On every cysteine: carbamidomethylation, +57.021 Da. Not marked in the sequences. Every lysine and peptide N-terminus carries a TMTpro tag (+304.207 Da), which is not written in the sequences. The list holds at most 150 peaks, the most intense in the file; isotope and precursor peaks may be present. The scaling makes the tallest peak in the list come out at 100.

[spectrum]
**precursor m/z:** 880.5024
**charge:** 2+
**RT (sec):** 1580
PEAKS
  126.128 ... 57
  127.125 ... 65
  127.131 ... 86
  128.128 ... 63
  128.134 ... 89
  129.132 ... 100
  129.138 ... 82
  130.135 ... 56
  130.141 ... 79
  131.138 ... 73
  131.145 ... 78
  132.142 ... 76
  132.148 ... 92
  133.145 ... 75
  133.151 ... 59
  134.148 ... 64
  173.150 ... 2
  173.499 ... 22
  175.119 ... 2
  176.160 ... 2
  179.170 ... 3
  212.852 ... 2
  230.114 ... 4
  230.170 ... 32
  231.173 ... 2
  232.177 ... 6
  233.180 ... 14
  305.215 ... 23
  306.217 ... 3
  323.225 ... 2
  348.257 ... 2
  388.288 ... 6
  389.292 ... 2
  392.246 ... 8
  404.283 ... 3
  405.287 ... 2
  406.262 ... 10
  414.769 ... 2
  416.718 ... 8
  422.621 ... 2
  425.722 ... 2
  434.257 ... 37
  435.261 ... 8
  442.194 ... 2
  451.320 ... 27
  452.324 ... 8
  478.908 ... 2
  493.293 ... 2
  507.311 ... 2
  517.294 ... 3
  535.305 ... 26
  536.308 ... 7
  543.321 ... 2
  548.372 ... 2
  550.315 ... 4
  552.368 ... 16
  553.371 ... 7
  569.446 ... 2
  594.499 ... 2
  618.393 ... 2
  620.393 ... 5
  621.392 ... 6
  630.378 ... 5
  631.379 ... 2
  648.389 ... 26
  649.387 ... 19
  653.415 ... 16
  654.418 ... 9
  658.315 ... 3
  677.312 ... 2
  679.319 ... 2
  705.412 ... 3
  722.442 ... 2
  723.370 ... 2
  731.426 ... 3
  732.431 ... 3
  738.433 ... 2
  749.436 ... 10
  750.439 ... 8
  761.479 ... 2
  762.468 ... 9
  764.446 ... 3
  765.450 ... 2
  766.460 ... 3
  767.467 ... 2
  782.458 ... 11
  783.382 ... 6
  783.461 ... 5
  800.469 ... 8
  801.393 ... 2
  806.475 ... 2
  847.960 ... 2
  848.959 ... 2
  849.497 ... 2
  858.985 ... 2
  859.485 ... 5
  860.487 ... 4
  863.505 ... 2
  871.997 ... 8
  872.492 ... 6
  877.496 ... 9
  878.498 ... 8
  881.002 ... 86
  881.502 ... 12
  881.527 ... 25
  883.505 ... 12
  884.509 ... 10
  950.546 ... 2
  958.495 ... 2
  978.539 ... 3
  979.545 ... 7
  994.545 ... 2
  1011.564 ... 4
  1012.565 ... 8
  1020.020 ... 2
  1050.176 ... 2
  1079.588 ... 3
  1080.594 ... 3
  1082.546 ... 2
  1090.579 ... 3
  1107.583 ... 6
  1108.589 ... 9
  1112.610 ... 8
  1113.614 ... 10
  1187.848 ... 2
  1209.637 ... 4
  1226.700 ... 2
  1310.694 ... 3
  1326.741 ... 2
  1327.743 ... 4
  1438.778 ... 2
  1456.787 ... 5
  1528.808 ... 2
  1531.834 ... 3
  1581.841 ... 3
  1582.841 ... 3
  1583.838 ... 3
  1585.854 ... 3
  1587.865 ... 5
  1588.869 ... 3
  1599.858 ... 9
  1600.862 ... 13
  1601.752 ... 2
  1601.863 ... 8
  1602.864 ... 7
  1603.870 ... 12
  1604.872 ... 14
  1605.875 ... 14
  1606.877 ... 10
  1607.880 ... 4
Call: ETLTQTETTK
Confidence in the match: 99%
Modified residues: only the fixed ones | Calculated monoisotopic mass: 1758.9860 Da | Precursor error: +2.4 ppm | Intensity explained: 75% | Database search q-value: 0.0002 | Organism: Rattus norvegicus | Observed mass: 1758.990 Da | Residues the ladder does not order: none
Annotation: 451.320 -> y1, 552.368 -> y2, 653.415 -> y3, 782.458 -> y4, 883.505 -> y5, 1011.564 -> y6, 1112.610 -> y7, 1326.741 -> y9, 434.257 -> b1, 535.305 -> b2, 648.389 -> b3, 749.436 -> b4, 877.496 -> b5, 978.539 -> b6, 1107.583 -> b7, 764.446 -> y4-H2O, 994.545 -> y6-NH3, 517.294 -> b2-H2O, 630.378 -> b3-H2O, 731.426 -> b4-H2O, 859.485 -> b5-H2O, 406.262 -> a1, 507.311 -> a2, 620.393 -> a3, 849.497 -> a5, 950.546 -> a6, 1079.588 -> a7, 230.114 -> int TQ, 305.215 -> tag ion, 126.128 -> reporter, 127.125 -> reporter, 127.131 -> reporter, 128.128 -> reporter, 128.134 -> reporter, 129.132 -> reporter, 129.138 -> reporter, 130.135 -> reporter, 130.141 -> reporter, 131.138 -> reporter, 131.145 -> reporter, 132.142 -> reporter, 132.148 -> reporter, 133.145 -> reporter, 133.151 -> reporter, 134.148 -> reporter, 306.217 -> tag ion 13C, 435.261 -> b1 13C, 452.324 -> y1 13C, 536.308 -> b2 13C, 553.371 -> y2 13C, 631.379 -> b3-H2O 13C, 649.387 -> b3 13C, 654.418 -> y3 13C, 750.439 -> b4 13C, 765.450 -> y4-H2O 13C, 783.461 -> y4 13C, 860.487 -> b5-H2O 13C, 878.498 -> b5 13C, 884.509 -> y5 13C, 1080.594 -> a7 13C, 1113.614 -> y7 13C

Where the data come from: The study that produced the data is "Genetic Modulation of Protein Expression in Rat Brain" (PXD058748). The sample analysed here came from Rattus norvegicus. Recorded for this sample: material: whole brain. Cleavage enzyme: trypsin. Instrument: Orbitrap Fusion; fragmentation: HCD.